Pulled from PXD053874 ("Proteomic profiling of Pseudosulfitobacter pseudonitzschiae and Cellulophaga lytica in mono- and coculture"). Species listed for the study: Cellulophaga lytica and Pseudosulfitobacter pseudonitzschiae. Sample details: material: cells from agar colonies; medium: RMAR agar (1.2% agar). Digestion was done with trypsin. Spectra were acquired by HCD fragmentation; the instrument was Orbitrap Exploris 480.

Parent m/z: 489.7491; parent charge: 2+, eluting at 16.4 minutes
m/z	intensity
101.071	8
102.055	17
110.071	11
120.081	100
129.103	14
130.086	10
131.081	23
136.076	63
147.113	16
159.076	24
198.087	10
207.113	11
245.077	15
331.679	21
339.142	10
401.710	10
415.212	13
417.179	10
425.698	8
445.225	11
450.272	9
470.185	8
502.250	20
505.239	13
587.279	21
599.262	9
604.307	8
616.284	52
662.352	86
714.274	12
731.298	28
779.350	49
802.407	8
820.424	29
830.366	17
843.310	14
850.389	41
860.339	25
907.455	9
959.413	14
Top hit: ASGTPDGFVK (99%)
Modified residues: none; Chemical formula: C43H67N11O15; Bond coverage: 5 of 9; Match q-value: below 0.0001; Protein: Dihydrolipoyl dehydrogenase (Celly_0193, F0RGK3); Species: Cellulophaga lytica; Order taken from the database: G3-T4, P5-D6, G7-V9
Ions assigned: 120.081 is imm F; 129.103 is y1-H2O+; 130.086 is y1-NH3+; 131.081 is a2+; 147.113 is y1+; 159.076 is b2+; 198.087 is b3-H2O+; 331.679 is y6++; 401.710 is y8-H2O++; 417.179 is int. PDGF; 445.225 is y9-H2O++; 450.272 is y4+; 662.352 is y6+; 802.407 is y8-H2O+; 820.424 is y8+; 907.455 is y9+
Probably co-isolated: VSREDQDEFAYNSHMK [z=4] - 415.212 is y3+; 587.279 is b5+; 616.284 is y5+; 779.350 is y6+; 830.366 is b7+; 850.389 is y7+; 959.413 is b8+